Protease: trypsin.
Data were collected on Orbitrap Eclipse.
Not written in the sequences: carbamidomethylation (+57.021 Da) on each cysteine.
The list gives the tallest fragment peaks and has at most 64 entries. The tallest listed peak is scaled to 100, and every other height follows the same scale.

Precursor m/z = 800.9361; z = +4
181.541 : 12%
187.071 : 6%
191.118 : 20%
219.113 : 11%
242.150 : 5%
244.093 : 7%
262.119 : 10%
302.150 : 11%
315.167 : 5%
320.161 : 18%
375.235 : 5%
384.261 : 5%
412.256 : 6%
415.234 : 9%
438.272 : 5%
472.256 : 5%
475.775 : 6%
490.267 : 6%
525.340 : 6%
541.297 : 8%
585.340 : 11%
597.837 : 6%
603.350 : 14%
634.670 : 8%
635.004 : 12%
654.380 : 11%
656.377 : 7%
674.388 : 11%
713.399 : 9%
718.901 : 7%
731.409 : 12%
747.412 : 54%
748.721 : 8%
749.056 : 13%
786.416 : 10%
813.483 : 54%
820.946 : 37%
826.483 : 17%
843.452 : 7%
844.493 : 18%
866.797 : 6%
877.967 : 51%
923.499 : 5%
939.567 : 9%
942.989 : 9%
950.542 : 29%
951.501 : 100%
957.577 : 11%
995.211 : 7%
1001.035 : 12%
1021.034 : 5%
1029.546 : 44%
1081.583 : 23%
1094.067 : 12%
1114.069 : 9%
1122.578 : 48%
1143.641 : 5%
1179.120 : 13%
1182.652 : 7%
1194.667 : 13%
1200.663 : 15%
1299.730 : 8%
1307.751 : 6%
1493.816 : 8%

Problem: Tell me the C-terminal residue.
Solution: Arginine, symbol R.

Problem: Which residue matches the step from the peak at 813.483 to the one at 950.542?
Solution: The two peaks differ by 137.059; this matches histidine (H), residue mass 137.059.

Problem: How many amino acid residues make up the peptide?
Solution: A total of 30 residues.

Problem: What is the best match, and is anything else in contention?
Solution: AFTLGLAGLLGEGVFNFGELLMHPVLESLR
Assignment confidence: 99%

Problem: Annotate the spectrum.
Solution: 187.071 (int. GE); 191.118 (a2); 219.113 (b2); 242.150 (int. GLA); 244.093 (int. GEG); 262.119 (int. FN); 302.150 (b3-H2O); 320.161 (b3); 375.235 (y3); 415.234 (b4-H2O); 472.256 (b5-H2O); 475.775 (y8^2+); 490.267 (b5); 541.297 (y9^2+); 585.340 (b6-H2O); 597.837 (y10^2+); 603.350 (b6); 634.670 (y16^3+); 635.004 (y16^3+ 13C); 654.380 (y11^2+); 656.377 (b7-H2O); 674.388 (b7); 713.399 (b8-H2O); 718.901 (y12^2+); 731.409 (b8); 747.412 (y13^2+); 748.721 (y20^3+); 749.056 (y20^3+ 13C); 786.416 (y21^3+); 813.483 (y7); 820.946 (y14^2+); 826.483 (b9-H2O); 844.493 (b9); 866.797 (y24^3+); 877.967 (y15^2+); 923.499 (y26^3+); 939.567 (b10-H2O); 942.989 (y16-NH3^2+); 950.542 (y8); 951.501 (y16^2+); 957.577 (b10); 1001.035 (y17^2+); 1021.034 (y18-NH3^2+); 1029.546 (y18^2+); 1081.583 (y9); 1094.067 (y19^2+); 1114.069 (y20-NH3^2+); 1122.578 (y20^2+); 1143.641 (b12); 1179.120 (y21^2+); 1182.652 (b13-H2O); 1194.667 (y10); 1200.663 (b13); 1299.730 (b14); 1307.751 (y11); 1493.816 (y13)